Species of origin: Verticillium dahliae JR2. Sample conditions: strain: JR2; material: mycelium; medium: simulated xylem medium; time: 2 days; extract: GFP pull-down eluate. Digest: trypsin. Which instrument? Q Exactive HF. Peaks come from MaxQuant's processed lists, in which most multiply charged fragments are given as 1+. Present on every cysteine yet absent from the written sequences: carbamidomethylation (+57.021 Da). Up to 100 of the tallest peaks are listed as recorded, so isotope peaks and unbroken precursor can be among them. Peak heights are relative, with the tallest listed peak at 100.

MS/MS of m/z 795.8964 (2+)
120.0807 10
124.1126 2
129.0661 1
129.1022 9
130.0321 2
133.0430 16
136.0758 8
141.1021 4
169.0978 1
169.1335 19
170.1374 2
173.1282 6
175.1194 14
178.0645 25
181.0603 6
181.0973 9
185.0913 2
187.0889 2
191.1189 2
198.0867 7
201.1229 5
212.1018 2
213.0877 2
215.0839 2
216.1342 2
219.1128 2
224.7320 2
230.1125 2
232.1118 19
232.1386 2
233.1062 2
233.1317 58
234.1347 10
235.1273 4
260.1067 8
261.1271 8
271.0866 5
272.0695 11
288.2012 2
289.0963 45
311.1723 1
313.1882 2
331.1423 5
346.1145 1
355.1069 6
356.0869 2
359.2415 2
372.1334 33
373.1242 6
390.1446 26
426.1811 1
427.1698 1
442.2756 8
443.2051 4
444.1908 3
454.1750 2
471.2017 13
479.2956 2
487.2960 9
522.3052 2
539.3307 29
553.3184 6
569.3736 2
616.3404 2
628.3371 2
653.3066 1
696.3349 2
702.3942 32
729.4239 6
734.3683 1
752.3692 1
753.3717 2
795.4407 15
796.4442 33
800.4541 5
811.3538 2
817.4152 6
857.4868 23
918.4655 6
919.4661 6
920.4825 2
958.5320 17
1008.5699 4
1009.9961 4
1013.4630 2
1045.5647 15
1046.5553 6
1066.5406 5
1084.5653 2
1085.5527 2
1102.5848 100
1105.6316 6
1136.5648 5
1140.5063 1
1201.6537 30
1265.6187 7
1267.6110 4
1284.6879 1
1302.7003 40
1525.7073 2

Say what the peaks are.
175.1194 y1; 288.2012 y2; 359.2415 y3; 487.2960 y4; 616.3404 y5; 729.4239 y6; 857.4868 y8; 958.5320 y9; 1045.5647 y10; 1102.5848 y11; 1201.6537 y12; 1302.7003 y13; 289.0963 b2; 390.1446 b3; 1084.5653 y11-H2O; 1085.5527 y11-NH3; 1284.6879 y13-H2O; 271.0866 b2-H2O; 272.0695 b2-NH3; 372.1334 b3-H2O; 471.2017 b4-H2O; 133.0430 a1; 129.0661 int. GA; 173.1282 int. TV-CO; 201.1229 int. TV; 212.1018 int. QT-H2O; 230.1125 int. QT; 313.1882 int. QAL

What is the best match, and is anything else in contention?
CQTVGSTGALEQALR (firm)

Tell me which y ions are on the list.
y1, y2, y3, y4, y5, y6, y8, y9, y10, y11, y12 and y13.

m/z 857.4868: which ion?
Ion y8 is the peak at m/z 857.4868: the last 8 residues (GALEQALR), charge 1+.

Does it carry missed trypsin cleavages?
None were missed.

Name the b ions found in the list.
b2 and b3.